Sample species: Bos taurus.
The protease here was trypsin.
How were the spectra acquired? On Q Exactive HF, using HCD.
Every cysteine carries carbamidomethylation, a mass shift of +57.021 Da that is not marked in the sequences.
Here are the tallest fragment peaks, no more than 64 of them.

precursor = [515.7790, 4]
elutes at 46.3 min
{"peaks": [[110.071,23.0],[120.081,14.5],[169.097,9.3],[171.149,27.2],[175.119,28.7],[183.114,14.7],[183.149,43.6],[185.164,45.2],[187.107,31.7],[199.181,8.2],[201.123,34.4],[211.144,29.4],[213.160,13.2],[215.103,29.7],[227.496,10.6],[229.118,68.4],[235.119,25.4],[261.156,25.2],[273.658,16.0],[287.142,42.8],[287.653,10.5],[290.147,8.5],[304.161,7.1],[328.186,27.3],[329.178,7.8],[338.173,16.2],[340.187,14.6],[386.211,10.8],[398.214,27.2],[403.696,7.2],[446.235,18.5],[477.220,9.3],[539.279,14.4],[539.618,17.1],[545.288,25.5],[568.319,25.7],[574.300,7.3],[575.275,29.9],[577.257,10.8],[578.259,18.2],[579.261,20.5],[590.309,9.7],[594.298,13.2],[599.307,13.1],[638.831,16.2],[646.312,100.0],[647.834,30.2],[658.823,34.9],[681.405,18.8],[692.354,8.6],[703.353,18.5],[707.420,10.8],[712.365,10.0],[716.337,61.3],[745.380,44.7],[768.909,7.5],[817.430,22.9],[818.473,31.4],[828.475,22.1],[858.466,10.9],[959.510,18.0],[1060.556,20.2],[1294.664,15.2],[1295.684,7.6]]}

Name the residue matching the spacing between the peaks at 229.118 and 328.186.
Observed 99.068, residue mass 99.068, matched to valine (V).

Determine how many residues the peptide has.
19 residues in total.

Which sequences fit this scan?
IDVVPIEPHTMFLGIHGGK (secure)

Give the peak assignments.
| m/z | ion |
|---|---|
| 229.118 | b2 |
| 201.123 | a2 |
| 187.107 | y2-NH3 |
| 647.834 | y12²⁺ |
| 328.186 | b3 |
| 398.214 | y4 |
| 568.319 | y6 |
| 545.288 | y15³⁺ |
| 261.156 | y3 |
| 110.071 | imm(H) |
| 817.430 | y15²⁺ |
| 828.475 | y8 |
| 1060.556 | y10 |
| 681.405 | y7 |
| 703.353 | y13-H2O²⁺ |
| 959.510 | y9 |
| 638.831 | y12-H2O²⁺ |
| 1294.664 | y12 |
| 340.187 | internal PIE |
| 120.081 | imm(F) |
| 599.307 | y11²⁺ |
| 858.466 | y16-NH3²⁺ |
| 712.365 | y13²⁺ |
| 590.309 | y11-H2O²⁺ |
| 768.909 | y14²⁺ |
| 574.300 | internal PIEPH |

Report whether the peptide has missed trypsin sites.
No, none.